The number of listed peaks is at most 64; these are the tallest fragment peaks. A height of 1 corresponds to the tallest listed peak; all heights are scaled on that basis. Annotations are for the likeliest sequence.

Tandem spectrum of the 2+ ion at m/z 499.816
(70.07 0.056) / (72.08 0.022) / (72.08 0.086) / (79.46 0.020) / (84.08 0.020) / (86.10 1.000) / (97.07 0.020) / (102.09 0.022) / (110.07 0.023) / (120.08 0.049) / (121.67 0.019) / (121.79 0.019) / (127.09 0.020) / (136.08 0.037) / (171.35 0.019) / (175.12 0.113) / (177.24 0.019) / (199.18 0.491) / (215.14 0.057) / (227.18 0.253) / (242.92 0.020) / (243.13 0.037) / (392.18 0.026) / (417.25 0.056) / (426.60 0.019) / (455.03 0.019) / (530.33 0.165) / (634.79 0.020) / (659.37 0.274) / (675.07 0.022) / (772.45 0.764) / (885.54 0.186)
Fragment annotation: immonium L/I (86.10), y1 (175.12), a2 (199.18), int(LE-CO) (215.14), b2 (227.18), int(LE) (243.13), y3 (417.25), y4 (530.33), y5 (659.37), y6 (772.45), y7 (885.54)
Ranking:
#1 ILLELIER [99%]
Explained intensity: 85% | Backbone bonds with an ion: 6 of 7 | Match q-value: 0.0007 | Source protein: (R)-3-hydroxydecanoyl-ACP:CoA transacylase (phaG, Q51553) | Protein positions: 85-92 | Organism: Pseudomonas aeruginosa

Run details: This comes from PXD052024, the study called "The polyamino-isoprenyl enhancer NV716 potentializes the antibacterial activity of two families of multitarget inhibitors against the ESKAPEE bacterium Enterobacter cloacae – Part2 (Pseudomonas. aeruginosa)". The sample derives from Pseudomonas aeruginosa BWHPSA046. Target proteins of the cyclophostin/cyclipostin analog inhibitor probe CyC32yne were captured from a total lysate of Pseudomonas aeruginosa PAO1 by click-chemistry activity-based protein profiling. Probe-treated lysate was compared with a DMSO control lysate by label-free proteomics. Proteins were proteolysed with trypsin. MS/MS acquired on Q Exactive Plus. Multiply charged fragments may be listed at their singly charged m/z, since the data were charge-deconvoluted.